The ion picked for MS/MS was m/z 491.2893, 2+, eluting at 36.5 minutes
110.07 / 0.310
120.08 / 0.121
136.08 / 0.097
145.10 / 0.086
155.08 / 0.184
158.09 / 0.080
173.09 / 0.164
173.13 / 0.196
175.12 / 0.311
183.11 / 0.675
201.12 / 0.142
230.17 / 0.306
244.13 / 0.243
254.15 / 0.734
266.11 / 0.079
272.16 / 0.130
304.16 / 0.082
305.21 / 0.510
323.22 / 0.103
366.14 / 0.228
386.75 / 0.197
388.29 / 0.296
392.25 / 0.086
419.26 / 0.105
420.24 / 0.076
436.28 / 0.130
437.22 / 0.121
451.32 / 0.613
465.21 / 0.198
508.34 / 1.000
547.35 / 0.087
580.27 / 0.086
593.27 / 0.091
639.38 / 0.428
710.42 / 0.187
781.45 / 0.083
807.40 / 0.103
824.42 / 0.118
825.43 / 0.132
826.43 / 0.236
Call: VTAAMGK[TMTpro] [99%]
Chemical formula: C36[13C]7H77N9[15N]2O12S
Precursor mass error: -0.9 ppm
Matched intensity: 59%
Bond coverage: 5 of 6
Stretches of unproven order: V1-T2
Explained peaks: 508.34: y2 | 254.15: b3-H2O | 183.11: b2-H2O | 451.32: y1 | 305.21: cleaved tag | 639.38: y3 | 244.13: int(TAA) | 173.13: a2 | 710.42: y4 | 155.08: int(TA-H2O) | 173.09: int(TA) | 201.12: b2 | 272.16: b3 | 145.10: int(TA-CO) | 781.45: y5

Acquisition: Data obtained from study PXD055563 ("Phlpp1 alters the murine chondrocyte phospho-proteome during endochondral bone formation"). Species of origin: Mus musculus. Sample conditions: material: chondrocytes; extract: total protein (unenriched); fraction: 03. The sample was digested using trypsin. MS instrument: Orbitrap Fusion Lumos.